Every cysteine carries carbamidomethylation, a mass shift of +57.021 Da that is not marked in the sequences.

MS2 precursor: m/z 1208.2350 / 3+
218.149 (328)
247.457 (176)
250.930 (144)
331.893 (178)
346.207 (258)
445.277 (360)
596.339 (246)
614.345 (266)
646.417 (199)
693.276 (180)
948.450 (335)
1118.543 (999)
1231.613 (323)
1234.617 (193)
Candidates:
- ATGATLVSSMSNLEGEETFESSYLGLCDEVVQAK (possible)
Ions assigned: 1118.543 (y10) | 445.277 (y4) | 948.450 (y8) | 218.149 (y2) | 1231.613 (y11) | 614.345 (b7) | 346.207 (y3) | 596.339 (b7-H2O)

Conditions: The material is from Saccharomyces cerevisiae. The study asks when and how the nonsense-mediated mRNA decay factors Upf1, Upf2 and Upf3 associate with ribosomes in yeast. FLAG-tagged wild-type and mutant Upf proteins were immunopurified with their bound ribosomes, and the input and immunopurified ribosome fractions were analysed by mass spectrometry. Biological triplicates of each strain were measured in technical triplicate. Recorded for this sample: method: Orbitrap Fusion Lumos, C-terminal FLAG tag dataset. The digest was prepared with trypsin.